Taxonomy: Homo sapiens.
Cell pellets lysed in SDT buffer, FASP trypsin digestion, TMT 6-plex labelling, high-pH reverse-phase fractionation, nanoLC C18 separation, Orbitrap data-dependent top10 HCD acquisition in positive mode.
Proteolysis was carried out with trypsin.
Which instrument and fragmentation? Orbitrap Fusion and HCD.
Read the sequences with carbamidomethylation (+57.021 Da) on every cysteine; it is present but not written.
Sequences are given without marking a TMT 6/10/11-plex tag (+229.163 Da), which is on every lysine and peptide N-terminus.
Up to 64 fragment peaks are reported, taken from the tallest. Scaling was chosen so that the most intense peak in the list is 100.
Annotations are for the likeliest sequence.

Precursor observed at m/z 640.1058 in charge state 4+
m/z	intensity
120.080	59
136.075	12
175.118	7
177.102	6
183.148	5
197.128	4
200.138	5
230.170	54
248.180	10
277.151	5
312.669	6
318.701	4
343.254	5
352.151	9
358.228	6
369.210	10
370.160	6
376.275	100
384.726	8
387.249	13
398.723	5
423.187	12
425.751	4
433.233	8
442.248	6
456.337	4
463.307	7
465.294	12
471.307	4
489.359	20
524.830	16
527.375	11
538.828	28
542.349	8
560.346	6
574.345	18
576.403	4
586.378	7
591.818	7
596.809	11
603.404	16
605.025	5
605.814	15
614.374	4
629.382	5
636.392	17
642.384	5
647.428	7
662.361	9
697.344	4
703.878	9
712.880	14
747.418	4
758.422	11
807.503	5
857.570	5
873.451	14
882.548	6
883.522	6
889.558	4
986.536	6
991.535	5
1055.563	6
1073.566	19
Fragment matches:
376.28: y_1 +K
489.36: y_2 +I
603.40: y_3 +N
807.50: y_5 +GF
358.23: b_1 +Q
471.31: b_2 +L
542.35: b_3 +A
629.38: b_4 +S
758.42: b_5 +E
873.45: b_6 +D
986.54: b_7 +I
1073.57: b_8 +S
605.81: b_9^2 +H
662.36: b_10^2 +I
712.88: b_11^2 +T
586.38: y_3-NH3
1055.56: b_8-H2O
596.81: b_9-H2O^2
703.88: b_11-H2O^2
120.08: imm(F)
230.17: tag ion
Rank 1: QLASEDISHITPTQGFNIK
Certainty: almost certain, 99%
Modifications: only the fixed ones
Chemical formula: C108[13C]8H187N27[15N]2O35
Theoretical neutral mass: 2556.3953 Da
Mass error: -0.5 ppm
Bond coverage: 15 of 18
Source protein: ADP-ribosylation factor-like protein 3 (ARL3, P36405)
Position in protein: 36-54
Organism: Homo sapiens
Residues whose order the peaks leave open: P12-Q14, G15-F16